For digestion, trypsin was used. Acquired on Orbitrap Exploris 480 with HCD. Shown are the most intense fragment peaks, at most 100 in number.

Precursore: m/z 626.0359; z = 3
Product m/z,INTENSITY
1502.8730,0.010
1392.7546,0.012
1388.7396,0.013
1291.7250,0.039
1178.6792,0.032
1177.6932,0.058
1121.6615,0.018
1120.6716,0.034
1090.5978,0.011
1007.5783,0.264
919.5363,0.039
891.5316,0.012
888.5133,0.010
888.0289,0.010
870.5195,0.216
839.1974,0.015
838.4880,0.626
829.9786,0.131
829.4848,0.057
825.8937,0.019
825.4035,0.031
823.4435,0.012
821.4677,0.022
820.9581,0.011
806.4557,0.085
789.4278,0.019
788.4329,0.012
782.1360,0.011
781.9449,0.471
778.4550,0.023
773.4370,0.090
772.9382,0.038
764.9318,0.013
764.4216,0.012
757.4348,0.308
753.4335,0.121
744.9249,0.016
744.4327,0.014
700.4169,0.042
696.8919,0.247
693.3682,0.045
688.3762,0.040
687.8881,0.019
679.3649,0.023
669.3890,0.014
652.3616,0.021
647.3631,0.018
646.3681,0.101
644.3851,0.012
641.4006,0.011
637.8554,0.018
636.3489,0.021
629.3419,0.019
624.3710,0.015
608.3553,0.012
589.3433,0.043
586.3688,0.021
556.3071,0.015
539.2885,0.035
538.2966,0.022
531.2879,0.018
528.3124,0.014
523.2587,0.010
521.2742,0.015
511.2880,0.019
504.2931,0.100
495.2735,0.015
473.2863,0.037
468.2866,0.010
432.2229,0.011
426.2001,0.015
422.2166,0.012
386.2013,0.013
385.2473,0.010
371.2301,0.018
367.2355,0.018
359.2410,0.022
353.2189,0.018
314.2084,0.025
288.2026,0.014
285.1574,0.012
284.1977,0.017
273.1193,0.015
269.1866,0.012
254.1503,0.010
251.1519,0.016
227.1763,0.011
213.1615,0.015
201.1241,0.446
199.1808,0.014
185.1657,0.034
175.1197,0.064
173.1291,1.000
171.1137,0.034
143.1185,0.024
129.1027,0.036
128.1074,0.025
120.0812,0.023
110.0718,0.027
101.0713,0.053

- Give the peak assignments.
  - y1, 175.12
- y2, 288.20
- y3, 359.24
- y4, 473.29
- y5, 586.37
- y6, 700.42
- y7, 757.43
- y8, 870.52
- y9, 1007.58
- y9^2, 504.29
- y10, 1120.67
- y11, 1177.69
- y11^2, 589.34
- y12, 1291.73
- y12^2, 646.37
- y13^2, 696.89
- y14^2, 753.43
- y15^2, 781.94
- y16^2, 838.49
- y17^2, 888.03
- b2, 201.12
- b3, 314.21
- b4, 371.23
- y12-17^2, 637.86
- y13-18^2, 687.89
- y13-17^2, 688.38
- y14-18^2, 744.43
- y14-17^2, 744.92
- y15-18^2, 772.94
- y15-17^2, 773.44
- y16-18^2, 829.48
- y16-17^2, 829.98
- b4-18, 353.22
- b10-17^2, 495.27
- a2, 173.13
- int. LG-28, 143.12
- int. LG, 171.11
- int. VL-28, 185.17
- int. VL, 213.16
- int. LH, 251.15
- int. TNG, 273.12
- int. LGL, 284.20
- int. NGL, 285.16
- int. LGLT, 385.25
- int. NGLH, 422.22
- immonium H, 110.07

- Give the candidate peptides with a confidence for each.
  TVLGLTNGLHLGNLNALR
Confidence in the match: almost certain, 99%

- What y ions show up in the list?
  y1, y2, y3, y4, y5, y6, y7, y8, y9, y10, y11, y12, y13, y14, y15, y16 and y17.

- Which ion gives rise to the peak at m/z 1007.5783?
  The peak at m/z 1007.5783 comes from y9, that is, the last 9 residues (HLGNLNALR), charge 1+.